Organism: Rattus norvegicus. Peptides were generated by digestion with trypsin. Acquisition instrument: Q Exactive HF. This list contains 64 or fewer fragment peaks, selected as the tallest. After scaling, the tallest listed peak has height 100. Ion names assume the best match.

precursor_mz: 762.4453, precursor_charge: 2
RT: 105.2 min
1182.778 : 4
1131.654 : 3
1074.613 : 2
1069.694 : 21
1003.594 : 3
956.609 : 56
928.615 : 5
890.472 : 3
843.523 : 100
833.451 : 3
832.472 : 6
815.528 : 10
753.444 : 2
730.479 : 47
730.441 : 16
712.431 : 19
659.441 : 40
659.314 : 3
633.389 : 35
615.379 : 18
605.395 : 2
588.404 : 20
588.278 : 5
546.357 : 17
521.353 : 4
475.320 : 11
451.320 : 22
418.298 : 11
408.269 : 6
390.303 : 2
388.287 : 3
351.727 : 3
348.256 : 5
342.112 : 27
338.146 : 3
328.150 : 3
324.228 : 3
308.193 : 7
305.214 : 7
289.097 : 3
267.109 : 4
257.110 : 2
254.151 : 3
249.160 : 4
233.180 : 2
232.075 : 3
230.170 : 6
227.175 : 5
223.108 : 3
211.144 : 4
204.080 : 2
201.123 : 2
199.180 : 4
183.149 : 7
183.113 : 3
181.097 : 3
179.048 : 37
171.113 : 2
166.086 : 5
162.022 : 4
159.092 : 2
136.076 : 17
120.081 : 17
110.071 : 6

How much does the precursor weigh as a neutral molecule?
Result 1522.876 Da; calc: (m/z − 1.00728) × 2.

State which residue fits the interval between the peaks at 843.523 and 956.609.
A difference of 113.086 is observed; it matches leucine or isoleucine (L/I), residue mass 113.084.

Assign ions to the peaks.
y1 179.048 | y2 342.112 | b1 418.298 | b2 546.357 | b3 633.389 | b4 730.441 | b5 843.523 | b6 956.609 | b7 1069.694 | b8 1182.778 | b3-H2O 615.379 | b4-H2O 712.431 | a1 390.303 | a3 605.395 | a5 815.528 | a6 928.615 | precursor-H2O++ 753.444 | internal PI-CO 183.149 | internal II-CO 199.180 | internal PI 211.144 | internal II 227.175 | internal PII 324.228 | immonium Y 136.076 | whole tag 305.214

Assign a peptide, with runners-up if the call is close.
#1 [TMTpro]-LQSPIILLYC[Carbamidomethyl] (confidence 99%)